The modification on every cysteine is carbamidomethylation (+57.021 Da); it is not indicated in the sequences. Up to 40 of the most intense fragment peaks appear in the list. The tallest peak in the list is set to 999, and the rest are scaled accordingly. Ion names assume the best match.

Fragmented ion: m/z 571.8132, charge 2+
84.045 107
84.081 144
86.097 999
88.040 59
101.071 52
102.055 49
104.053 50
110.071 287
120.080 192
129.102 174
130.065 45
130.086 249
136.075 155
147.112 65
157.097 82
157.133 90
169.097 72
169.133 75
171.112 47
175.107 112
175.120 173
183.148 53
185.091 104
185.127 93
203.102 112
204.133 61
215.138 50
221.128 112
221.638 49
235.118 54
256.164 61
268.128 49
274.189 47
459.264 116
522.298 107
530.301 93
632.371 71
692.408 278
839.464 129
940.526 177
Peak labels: 175.120: y(1); 522.298: y(4); 692.408: y(6); 839.464: y(7); 940.526: y(8); 203.102: b(2); 185.091: b(2)-H2O; 175.107: a(2); 171.112: internal GL; 86.097: immonium L/I; 120.080: immonium F
Candidate sequences: {"TTTFGLFSIR": "99%"}
Explained intensity: 48% | Protein match: Histidine kinase (NITMOv2_2557, A0A0K2GDE2) | Position in protein: 769-778 | Species: Nitrospira moscoviensis

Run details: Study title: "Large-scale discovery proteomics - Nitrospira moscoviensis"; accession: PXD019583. Organism: Nitrospira moscoviensis. Recorded for this sample: run type: fraction series; strain: M-1; genome: NZ_CP011801.1; material: cells; medium: NOB mineral salts medium with nitrite; setting: membrane bioreactor, steady state; extract: soluble protein fraction, high pH reversed-phase fractionated; fraction: high pH fraction 8. Protease used: trypsin. Instrument | Q Exactive.